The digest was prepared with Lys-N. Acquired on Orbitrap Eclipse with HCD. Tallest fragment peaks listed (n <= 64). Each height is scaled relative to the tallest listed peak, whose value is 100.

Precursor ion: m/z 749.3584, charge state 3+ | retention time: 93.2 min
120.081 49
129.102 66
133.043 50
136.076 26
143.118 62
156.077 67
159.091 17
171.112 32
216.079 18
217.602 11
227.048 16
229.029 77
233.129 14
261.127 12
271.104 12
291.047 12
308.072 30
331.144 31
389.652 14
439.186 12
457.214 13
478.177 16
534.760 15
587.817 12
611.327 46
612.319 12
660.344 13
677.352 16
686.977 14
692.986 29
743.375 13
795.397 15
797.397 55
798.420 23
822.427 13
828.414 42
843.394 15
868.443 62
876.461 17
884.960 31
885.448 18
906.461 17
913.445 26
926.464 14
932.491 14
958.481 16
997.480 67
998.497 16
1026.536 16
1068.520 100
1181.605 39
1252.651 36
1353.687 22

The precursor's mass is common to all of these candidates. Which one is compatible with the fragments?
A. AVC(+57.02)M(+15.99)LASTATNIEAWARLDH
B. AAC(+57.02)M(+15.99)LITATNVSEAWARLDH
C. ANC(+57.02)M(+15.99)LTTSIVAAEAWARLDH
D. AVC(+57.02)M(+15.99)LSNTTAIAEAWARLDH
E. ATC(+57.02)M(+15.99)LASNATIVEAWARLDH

D. Number of matched b and y ions: 12 for A, 6 for B, 8 for C, 18 for D and 6 for E.

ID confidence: high
Fragment annotation:
156.077 → y1
271.104 → y2
611.327 → y5
797.397 → y6
868.443 → y7
997.480 → y8
1068.520 → y9
534.760 → y9^2+
1181.605 → y10
1252.651 → y11
1353.687 → y12
677.352 → y12^2+
828.414 → y15^2+
884.960 → y16^2+
958.481 → y17^2+
171.112 → b2
331.144 → b3
478.177 → b4
143.118 → a2
261.127 → internal M(+15.99)L
308.072 → internal C(+57.02)M(+15.99)
133.043 → immonium C(cam)
159.091 → immonium W